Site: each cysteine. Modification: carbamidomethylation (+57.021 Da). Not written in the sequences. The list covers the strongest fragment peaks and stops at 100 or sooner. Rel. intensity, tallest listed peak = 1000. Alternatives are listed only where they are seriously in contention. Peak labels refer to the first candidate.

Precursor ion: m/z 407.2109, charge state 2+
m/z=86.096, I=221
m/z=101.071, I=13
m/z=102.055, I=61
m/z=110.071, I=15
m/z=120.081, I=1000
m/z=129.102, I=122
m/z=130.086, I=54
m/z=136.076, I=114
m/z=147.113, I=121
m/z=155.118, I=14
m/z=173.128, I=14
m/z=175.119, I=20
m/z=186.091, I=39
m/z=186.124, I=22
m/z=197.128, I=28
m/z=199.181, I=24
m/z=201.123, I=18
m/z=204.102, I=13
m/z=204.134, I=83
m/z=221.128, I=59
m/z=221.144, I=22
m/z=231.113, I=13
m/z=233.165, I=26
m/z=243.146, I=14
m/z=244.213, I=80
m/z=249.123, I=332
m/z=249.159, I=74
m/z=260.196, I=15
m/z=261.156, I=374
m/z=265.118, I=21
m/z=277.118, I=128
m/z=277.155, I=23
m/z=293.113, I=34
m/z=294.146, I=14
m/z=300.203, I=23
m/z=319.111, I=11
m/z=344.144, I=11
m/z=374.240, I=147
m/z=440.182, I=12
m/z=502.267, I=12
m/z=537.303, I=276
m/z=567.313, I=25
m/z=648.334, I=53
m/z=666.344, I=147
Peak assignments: 147.113 is y1 +K | 204.134 is y2 +G | 261.156 is y3 +G | 374.240 is y4 +I | 537.303 is y5 +Y | 666.344 is y6 +E | 277.118 is b2 +FE | 440.182 is b3 +Y | 129.102 is y1-18 | 130.086 is y1-17 | 186.124 is y2-18 | 243.146 is y3-18 | 648.334 is y6-18 | 249.123 is a2 | 249.159 is int YI-28 | 265.118 is int EY-28 | 277.155 is int YI | 293.113 is int EY | 86.096 is imm. L/I | 102.055 is imm. E | 120.081 is imm. F | 136.076 is imm. Y
Potential peptides:
- FEYIGGK | 99%
PTMs: none; Chemical formula: C39H56N8O11; Calculated mass: 812.4069 Da; Precursor mass error: +0.5 ppm; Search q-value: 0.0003; From protein: Gal/GalNAc lectin heavy subunit, putative (EHI_046650, C4M7A1); Position in protein: 172-178; Protein's organism: Entamoeba histolytica; Observed mass: 812.407 Da; Stretches of unproven order: none

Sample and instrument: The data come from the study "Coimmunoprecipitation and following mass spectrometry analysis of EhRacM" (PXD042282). Organism of origin: Entamoeba histolytica HM-1:IMSS. Conditions of this sample: strain: HM-1:IMSS; material: trophozoites; genotype: empty vector (pEhEx-HA mock); treatment: DSP crosslinking; medium: BIS medium; extract: anti-HA co-immunoprecipitation eluate. Digestion of the proteins employed trypsin. Measurements were performed with Orbitrap Fusion Lumos as the instrument.